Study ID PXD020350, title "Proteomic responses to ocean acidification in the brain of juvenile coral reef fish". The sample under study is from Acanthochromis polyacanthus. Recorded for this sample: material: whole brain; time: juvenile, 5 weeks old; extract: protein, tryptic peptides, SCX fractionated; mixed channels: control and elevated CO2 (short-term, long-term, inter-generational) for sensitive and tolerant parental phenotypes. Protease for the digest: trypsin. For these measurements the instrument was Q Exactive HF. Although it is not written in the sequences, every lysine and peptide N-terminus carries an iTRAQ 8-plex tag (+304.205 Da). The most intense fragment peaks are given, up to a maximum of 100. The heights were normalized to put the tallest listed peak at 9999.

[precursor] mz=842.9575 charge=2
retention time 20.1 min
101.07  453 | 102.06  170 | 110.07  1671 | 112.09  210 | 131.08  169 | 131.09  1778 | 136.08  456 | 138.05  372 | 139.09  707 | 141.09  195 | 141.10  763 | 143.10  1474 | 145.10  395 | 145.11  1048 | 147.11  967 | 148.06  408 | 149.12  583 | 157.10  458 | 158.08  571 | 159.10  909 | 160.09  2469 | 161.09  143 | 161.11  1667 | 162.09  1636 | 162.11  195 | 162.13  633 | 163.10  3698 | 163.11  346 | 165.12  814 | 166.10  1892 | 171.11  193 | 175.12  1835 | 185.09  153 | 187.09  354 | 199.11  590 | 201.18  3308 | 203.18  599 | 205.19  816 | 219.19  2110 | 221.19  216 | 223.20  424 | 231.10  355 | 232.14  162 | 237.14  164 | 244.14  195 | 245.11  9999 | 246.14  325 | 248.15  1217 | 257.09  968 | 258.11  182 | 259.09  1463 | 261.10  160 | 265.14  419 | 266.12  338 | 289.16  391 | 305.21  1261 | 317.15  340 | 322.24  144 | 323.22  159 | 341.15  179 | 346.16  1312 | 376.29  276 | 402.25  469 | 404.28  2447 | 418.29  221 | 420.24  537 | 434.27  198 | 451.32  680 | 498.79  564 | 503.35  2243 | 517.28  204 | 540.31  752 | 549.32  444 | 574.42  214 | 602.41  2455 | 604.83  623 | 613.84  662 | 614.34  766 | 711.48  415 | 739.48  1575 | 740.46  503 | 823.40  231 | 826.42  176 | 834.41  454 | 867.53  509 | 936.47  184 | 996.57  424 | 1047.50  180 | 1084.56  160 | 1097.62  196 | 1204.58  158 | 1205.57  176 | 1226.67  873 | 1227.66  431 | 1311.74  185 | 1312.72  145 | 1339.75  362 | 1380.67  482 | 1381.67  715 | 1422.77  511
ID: VVVHQETEITPE
Probability: 0.99
Formula: C67[13C]7H121N18[15N]O25
Error: +1.1 ppm
Explained intensity: 39%
Cleavages seen: 11 of 11
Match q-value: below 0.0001
Protein: Protein 4.1 (A0A3Q1ES37)
Taxon: Acanthochromis polyacanthus
Neutral mass: 1683.900 Da
Residues whose order the peaks leave open: none
Ions assigned: 148.06 (y1) | 245.11 (y2) | 346.16 (y3) | 404.28 (b1) | 503.35 (b2) | 602.41 (b3) | 739.48 (b4) | 867.53 (b5) | 996.57 (b6) | 498.79 (b6++) | 1097.62 (b7) | 549.32 (b7++) | 1226.67 (b8) | 613.84 (b8++) | 1339.75 (b9) | 540.31 (b7-H2O++) | 604.83 (b8-H2O++) | 1422.77 (b10-H2O) | 376.29 (a1) | 574.42 (a3) | 711.48 (a4) | 101.07 (Q immonium) | 102.06 (E immonium) | 110.07 (H immonium) | 305.21 (intact tag) | 614.34 (b8++ M+1)